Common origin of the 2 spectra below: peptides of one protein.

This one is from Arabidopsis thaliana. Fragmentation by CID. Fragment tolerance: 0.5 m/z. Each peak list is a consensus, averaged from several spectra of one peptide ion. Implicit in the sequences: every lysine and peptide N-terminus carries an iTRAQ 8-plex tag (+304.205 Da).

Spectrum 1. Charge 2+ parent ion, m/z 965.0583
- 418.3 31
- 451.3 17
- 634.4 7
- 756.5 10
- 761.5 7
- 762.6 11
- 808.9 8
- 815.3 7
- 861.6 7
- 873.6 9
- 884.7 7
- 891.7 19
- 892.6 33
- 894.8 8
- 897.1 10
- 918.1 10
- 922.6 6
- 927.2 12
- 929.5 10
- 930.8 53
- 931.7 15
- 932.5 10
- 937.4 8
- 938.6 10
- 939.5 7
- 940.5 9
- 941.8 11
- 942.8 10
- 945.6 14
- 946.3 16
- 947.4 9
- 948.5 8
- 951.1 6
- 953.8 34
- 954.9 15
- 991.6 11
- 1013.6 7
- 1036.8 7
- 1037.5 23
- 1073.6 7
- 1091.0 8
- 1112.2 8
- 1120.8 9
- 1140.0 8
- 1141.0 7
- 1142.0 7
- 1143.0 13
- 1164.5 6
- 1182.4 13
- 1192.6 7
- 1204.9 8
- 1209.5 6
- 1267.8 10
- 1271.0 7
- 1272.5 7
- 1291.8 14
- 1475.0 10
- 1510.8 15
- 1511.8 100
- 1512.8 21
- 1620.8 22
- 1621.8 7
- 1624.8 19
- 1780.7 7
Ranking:
1. LPFFEVPTGWK (confidence 0.99)
Fragment assignments:
- 451.3: y1
- 892.6: y5
- 991.6: y6
- 1120.8: y7
- 1267.8: y8
- 1511.8: y10
- 756.5: y10++
- 418.3: b1
- 938.6: b5
- 1037.5: b6
- 939.5: b5 iso1
- 1512.8: y10 iso1

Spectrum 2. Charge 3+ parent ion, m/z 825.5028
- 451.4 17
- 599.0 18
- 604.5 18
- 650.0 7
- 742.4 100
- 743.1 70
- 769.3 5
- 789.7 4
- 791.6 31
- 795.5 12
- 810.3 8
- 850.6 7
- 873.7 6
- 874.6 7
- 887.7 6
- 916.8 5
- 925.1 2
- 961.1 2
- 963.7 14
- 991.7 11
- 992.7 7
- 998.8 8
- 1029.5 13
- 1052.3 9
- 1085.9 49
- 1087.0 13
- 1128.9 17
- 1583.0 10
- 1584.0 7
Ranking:
1. LKLPFFEVPTGWK (confidence 0.99)
Fragment assignments:
- 451.4: y1
- 795.5: y4
- 991.7: y6
- 1029.5: y12++
- 850.6: b2
- 963.7: b3
- 604.5: b5++
- 742.4: b7++
- 1583.0: b8
- 791.6: b8++
- 874.6: y5-H2O
- 992.7: y6 iso1
- 1584.0: b8 iso1

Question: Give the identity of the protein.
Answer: Phosphoglucomutase, chloroplastic (PGMP, Q9SCY0).

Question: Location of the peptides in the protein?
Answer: LKLPFFEVPTGWK (405-417), LPFFEVPTGWK (407-417).

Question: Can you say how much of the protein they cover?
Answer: 13 of 623 amino acid residues (2%).